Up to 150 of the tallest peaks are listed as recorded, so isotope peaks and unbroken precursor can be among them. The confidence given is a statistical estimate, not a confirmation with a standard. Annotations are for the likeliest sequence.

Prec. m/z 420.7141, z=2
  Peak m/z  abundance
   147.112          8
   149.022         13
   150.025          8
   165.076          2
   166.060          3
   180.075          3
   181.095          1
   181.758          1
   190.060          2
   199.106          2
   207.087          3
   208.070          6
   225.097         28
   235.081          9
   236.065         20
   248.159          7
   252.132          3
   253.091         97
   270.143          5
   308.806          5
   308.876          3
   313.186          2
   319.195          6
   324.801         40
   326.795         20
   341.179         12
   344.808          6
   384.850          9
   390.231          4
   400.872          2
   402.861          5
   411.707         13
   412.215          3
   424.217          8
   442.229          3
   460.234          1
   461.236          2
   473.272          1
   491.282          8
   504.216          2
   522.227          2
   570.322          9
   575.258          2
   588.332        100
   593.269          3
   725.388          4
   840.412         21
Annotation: {"147.11": "y1 +K", "248.16": "y2 +T", "319.20": "y3 +A", "390.23": "y4 +A", "491.28": "y5 +T", "588.33": "y6 +P", "725.39": "y7 +H", "253.09": "b2 +DH", "522.23": "b5 +PTA", "593.27": "b6 +A", "473.27": "y5-H2O", "570.32": "y6-H2O", "235.08": "b2-H2O", "504.22": "b5-H2O", "575.26": "b6-H2O", "225.10": "a2", "411.71": "precursor-H2O^2", "840.41": "precursor", "181.10": "PT-H2O internal", "199.11": "PT internal", "252.13": "PTA-H2O internal", "270.14": "PTA internal", "341.18": "PTAA internal", "442.23": "PTAAT internal"}
Putative peptide: DHPTAATK (99%)
Modified residues: none
Elemental formula: C35H57N11O13
Precursor error: -0.1 ppm
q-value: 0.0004
Source protein: Pyruvate carboxylase, mitochondrial (PC, P11498)
Species: Homo sapiens
Measured neutral mass: 839.414 Da
Order taken from the database: none

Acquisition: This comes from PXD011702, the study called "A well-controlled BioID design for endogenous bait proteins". The sample under study is from Homo sapiens. Recorded for this sample: strain: HCT116; material: cells; treatment: doxorubicin and biotin; dose: doxorubicin 1 µM; biotin 50 µM; time: 24 h; medium: McCoy's 5A with dialyzed FBS; extract: streptavidin enrichment of biotinylated proteins. Proteolysis was carried out with trypsin. Instrument | Q Exactive. These are deconvoluted peaks, so an ion of higher charge, the precursor included, can appear at its 1+ m/z.